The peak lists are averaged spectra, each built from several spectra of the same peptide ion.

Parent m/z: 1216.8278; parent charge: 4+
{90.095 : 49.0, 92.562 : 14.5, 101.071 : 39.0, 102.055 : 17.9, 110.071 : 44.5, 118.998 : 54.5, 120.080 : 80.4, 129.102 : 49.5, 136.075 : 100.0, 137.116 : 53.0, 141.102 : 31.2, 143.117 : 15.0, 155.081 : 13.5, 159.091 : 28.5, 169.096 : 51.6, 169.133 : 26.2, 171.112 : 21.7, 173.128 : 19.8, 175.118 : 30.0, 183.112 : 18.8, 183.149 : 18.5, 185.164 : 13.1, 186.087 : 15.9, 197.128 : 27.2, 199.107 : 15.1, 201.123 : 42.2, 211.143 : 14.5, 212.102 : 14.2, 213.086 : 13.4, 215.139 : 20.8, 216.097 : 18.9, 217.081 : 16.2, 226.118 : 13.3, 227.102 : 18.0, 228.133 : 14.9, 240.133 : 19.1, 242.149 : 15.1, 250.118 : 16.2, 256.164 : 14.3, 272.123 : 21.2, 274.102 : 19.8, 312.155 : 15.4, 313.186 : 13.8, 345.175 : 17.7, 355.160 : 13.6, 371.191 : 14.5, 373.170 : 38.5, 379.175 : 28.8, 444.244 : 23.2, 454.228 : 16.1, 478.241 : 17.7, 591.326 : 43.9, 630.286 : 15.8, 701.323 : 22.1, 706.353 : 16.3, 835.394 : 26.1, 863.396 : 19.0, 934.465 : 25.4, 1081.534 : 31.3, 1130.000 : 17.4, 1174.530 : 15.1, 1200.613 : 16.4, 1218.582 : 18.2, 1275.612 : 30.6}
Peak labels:
175.118 y1
379.175 y3
478.241 y4
591.326 y5
706.353 y6
835.394 y7
934.465 y8
1081.534 y9
1218.582 y10
1275.612 y11
201.123 b2
373.170 b4
1130.000 y20-NH3++
183.112 b2-H2O
355.160 b4-H2O
454.228 b5-H2O
173.128 a2
345.175 a4
186.087 internal-AN
217.081 internal-TD
228.133 internal-NL
256.164 internal-GVV
272.123 internal-DGV
274.102 internal-TDG
313.186 internal-IAQ
371.191 internal-DGVV
101.071 Imm-Q
102.055 Imm-E
110.071 Imm-H
120.080 Imm-F
136.075 Imm-Y
Sequence: VTDGVVTDEIHYLSAIEEGNYVIAQANSNLDEEGHFVEDLVTCR
Chance of being right: 0.90
Close rivals: none
Molecular formula: C210H323N55O76S
Monoisotopic mass: 4863.2821 Da
Bonds covered: 12 of 43
Source protein: DNA-directed RNA polymerase subunit beta (rpoB, P0A8V2)
Residues: 594-637
Residues whose order the peaks leave open: V1-T2, D3-G4, V5-E33, T42-C43

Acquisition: Species: Escherichia coli. Spectra were acquired by HCD fragmentation.